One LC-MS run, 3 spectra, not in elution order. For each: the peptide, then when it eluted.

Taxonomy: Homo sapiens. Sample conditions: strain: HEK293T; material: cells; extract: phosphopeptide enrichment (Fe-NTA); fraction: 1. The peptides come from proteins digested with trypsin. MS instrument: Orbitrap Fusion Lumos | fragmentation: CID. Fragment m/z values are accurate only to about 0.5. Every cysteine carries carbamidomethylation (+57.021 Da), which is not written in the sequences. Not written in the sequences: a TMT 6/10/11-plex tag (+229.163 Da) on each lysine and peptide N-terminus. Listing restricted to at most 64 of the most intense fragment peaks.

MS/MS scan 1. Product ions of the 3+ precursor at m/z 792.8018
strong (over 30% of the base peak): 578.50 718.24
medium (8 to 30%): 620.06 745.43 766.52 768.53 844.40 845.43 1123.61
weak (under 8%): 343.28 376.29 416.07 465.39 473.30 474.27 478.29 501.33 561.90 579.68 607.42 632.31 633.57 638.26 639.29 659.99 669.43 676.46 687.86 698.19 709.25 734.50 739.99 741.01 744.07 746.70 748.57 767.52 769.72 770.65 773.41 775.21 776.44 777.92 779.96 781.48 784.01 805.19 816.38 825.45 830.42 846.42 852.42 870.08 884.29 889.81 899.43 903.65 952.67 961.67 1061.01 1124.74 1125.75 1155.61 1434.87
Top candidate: LSAMLVPVT[Phospho]PEVKPK
Conf.: confident
Lower-ranked matches: none
Peak labels: 578.50 -> y_6++, 718.24 -> y_8++ or y_9-H3PO4++, 844.40 -> b_6+, 1123.61 -> b_9-H3PO4+, 745.43 -> b_5+, 620.06 -> y_7-H3PO4++, 845.43 -> b_6+ isotope, 1124.74 -> b_9-H3PO4+ isotope, 903.65 -> b_13-H3PO4++, 465.39 -> y_4++, 632.31 -> b_4+, 376.29 -> y_1+, 889.81 -> y_12-H3PO4++, 501.33 -> b_3+, 1434.87 -> y_9-H3PO4+, 343.28 -> b_1+
Recorded at 104.8 min

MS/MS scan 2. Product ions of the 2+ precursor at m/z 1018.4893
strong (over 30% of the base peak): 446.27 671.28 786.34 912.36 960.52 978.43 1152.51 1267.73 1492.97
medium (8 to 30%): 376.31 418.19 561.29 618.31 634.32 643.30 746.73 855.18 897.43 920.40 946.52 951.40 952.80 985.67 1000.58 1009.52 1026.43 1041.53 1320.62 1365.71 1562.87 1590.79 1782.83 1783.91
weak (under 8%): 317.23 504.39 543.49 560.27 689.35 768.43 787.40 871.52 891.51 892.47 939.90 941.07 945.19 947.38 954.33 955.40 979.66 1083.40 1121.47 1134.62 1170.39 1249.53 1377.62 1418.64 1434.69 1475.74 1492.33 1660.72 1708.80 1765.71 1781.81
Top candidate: SEPQPEEGS[Phospho]PAGGQK
Conf.: confident
Lower-ranked matches: none
Peak labels: 786.34 -> y_6+, 1152.51 -> b_9-H3PO4+, 1267.73 -> y_11-H3PO4+, 671.28 -> b_4+, 446.27 -> b_2+, 912.36 -> y_8-H3PO4+, 1026.43 -> b_7+, 1590.79 -> y_13+, 618.31 -> y_4+, 897.43 -> b_6+, 1365.71 -> y_11+, 643.30 -> a_4+, 1009.52 -> parent-H2O++, 1041.53 -> y_9-H3PO4+, 634.32 -> y_11-H3PO4++, 561.29 -> y_3+, 376.31 -> y_1+, 746.73 -> y_13-H3PO4++, 418.19 -> a_2+, 1320.62 -> b_11-H3PO4+, 1418.64 -> b_11+, 1083.40 -> b_8+, 787.40 -> y_6+ isotope, 1660.72 -> b_14+, 689.35 -> y_5+, 1121.47 -> y_9-H2O+, 317.23 -> b_1+, 1377.62 -> b_12-H3PO4+, 504.39 -> y_2+, 1249.53 -> b_10-H3PO4+, 1434.69 -> b_13-H3PO4+
Recorded at 29.5 min

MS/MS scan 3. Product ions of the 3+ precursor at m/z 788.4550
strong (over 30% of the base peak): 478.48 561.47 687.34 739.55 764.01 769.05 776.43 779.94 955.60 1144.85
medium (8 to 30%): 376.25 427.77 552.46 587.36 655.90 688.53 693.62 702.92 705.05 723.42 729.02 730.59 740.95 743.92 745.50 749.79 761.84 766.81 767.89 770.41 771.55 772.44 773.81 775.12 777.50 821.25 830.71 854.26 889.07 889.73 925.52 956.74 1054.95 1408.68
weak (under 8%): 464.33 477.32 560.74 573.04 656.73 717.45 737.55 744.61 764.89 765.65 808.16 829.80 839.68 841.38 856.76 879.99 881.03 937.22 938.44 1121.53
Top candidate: KPGLTPS[Phospho]PSATTPLTK
Conf.: confident
Lower-ranked matches: none
Peak labels: 561.47 -> b_7-H3PO4++, 687.34 -> y_4+, 478.48 -> b_5++, 1144.85 -> y_9+, 955.60 -> b_5+, 739.55 -> b_11-H3PO4++, 723.42 -> b_3-H2O+, 587.36 -> b_1+, 688.53 -> y_4+ isotope, 770.41 -> y_5-H2O+, 705.05 -> y_11++, 693.62 -> b_9-H2O++, 956.74 -> b_5+ isotope, 889.07 -> y_15++, 376.25 -> y_1+, 729.02 -> b_10-H2O++, 889.73 -> y_6+, 771.55 -> y_5-H2O+ isotope, 427.77 -> b_4++, 1408.68 -> y_11+, 477.32 -> y_2+, 573.04 -> y_9++, 879.99 -> y_15-H2O++, 829.80 -> b_12-H2O++, 1121.53 -> b_7-H3PO4+
Recorded at 83.4 min